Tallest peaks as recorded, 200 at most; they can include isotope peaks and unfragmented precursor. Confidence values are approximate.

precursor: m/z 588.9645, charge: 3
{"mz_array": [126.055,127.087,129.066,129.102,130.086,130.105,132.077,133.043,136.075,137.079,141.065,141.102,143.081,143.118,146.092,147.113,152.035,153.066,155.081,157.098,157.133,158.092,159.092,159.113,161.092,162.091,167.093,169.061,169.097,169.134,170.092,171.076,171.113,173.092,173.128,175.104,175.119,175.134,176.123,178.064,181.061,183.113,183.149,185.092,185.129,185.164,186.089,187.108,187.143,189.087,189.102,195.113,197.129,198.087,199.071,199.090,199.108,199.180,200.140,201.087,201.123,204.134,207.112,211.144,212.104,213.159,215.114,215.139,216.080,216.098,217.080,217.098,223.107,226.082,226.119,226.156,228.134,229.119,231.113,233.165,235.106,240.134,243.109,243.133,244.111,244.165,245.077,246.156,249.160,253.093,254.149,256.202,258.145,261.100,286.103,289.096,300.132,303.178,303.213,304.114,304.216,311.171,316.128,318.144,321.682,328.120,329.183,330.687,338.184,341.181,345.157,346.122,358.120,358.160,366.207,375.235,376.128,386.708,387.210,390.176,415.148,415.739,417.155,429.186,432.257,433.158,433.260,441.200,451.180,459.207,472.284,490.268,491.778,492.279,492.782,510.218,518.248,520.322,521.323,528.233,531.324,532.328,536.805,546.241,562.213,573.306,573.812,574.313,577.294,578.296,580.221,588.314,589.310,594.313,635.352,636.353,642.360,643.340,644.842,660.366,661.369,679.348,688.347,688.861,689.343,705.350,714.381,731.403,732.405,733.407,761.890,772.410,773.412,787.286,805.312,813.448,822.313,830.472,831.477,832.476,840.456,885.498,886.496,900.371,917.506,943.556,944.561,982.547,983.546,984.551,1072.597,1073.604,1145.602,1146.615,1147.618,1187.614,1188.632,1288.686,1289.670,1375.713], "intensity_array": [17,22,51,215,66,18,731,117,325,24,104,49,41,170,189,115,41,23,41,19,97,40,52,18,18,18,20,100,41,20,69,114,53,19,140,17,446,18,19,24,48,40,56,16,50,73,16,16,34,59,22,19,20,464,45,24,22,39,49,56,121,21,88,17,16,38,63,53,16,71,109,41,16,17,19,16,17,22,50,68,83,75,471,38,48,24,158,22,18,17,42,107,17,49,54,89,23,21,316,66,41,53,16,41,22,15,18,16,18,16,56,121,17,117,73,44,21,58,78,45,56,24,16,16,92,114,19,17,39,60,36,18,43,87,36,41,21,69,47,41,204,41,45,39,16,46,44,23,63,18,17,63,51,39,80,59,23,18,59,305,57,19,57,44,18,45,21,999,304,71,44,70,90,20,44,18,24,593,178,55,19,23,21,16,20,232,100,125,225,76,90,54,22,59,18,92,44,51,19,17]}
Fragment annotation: 158.092 y(1)-NH3 | 175.119 y(1) | 176.123 y(1) M+1 | 215.114 a(2) | 226.082 b(2)-NH3 | 243.109 b(2) | 244.111 b(2) M+1 | 286.103 STD-H2O internal | 303.213 y(2) | 304.114 STD internal | 304.216 y(2) M+1 | 321.682 y(5)-H2O²⁺ | 330.687 y(5)²⁺ | 346.122 TDE internal | 358.160 DEL internal | 366.207 y(6)²⁺ | 390.176 b(3) | 415.739 y(7)²⁺ | 432.257 y(3) | 433.158 STDE internal | 433.260 y(3) M+1 | 451.180 FSTD internal | 459.207 TDEL internal | 472.284 y(8)²⁺ | 531.324 y(4) | 532.328 y(4) M+1 | 536.805 y(9)²⁺ | 594.313 y(10)²⁺ | 642.360 y(5)-H2O | 643.340 y(5)-NH3 | 644.842 y(11)²⁺ | 660.366 y(5) | 661.369 y(5) M+1 | 679.348 y(12)-H2O²⁺ | 714.381 y(6)-NH3 | 731.403 y(6) | 732.405 y(6) M+1 | 733.407 y(6) M+2 | 761.890 y(13)²⁺ | 813.448 y(7)-NH3 | 830.472 y(7) | 831.477 y(7) M+1 | 832.476 y(7) M+2 | 943.556 y(8) | 944.561 y(8) M+1 | 1072.597 y(9) | 1073.604 y(9) M+1 | 1187.614 y(10) | 1375.713 y(12)
Candidate: [Carbamidomethyl]-GQFSTDELVAEVEKR [0.70]
Neutral mass: 1763.872 Da

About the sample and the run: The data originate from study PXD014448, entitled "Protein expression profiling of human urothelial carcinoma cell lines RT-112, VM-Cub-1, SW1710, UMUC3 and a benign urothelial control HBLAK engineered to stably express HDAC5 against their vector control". Sample origin: Homo sapiens. Sample details: strain: UM-UC-3; material: cultured cells; genotype: empty vector control; health: urothelial carcinoma; medium: DMEM GlutaMAX with 10% fetal calf serum. The sample was digested using trypsin. Fragmentation was carried out by HCD, with Q Exactive as the instrument.